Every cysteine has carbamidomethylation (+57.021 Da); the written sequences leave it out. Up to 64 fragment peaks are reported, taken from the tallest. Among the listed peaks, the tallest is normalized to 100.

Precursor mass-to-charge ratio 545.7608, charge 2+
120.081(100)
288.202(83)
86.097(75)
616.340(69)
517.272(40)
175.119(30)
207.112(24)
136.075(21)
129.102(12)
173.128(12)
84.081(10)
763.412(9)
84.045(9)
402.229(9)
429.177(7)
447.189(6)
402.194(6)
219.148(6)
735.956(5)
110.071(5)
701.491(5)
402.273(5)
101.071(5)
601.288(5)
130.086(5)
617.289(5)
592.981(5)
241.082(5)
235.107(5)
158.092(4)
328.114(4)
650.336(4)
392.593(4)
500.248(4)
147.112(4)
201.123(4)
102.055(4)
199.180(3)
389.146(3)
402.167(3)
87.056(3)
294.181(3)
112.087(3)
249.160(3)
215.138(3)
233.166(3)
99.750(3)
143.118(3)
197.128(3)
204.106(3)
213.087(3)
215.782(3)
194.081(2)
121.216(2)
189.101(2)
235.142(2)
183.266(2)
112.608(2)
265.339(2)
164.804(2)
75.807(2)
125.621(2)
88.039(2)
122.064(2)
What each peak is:
175.12 y1 +R
288.20 y2 +I
517.27 y4 +ND
616.34 y5 +V
763.41 y6 +F
241.08 b2 +(-17.03)-QE
328.11 b3 +S
158.09 y1-NH3
500.25 y4-NH3
84.05 a1
213.09 a2
207.11 internal SF-CO
235.11 internal SF
86.10 imm L/I
87.06 imm N
88.04 imm D
101.07 imm Q
102.06 imm E
112.09 imm R-NH3
120.08 imm F
Candidate peptides:
1) (-17.03)-QESFVNDIR - near certain
Elemental formula: C47H71N13O17
Theoretical neutral mass: 1089.5091 Da
Intensity explained: 70%
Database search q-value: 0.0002

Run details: Organism(s): Schistosoma mansoni. Sample details: material: esophageal fragment of adult worm; time: adult, 45 days after mouse infection. The sample was digested using trypsin. Acquisition was done on Q Exactive HF.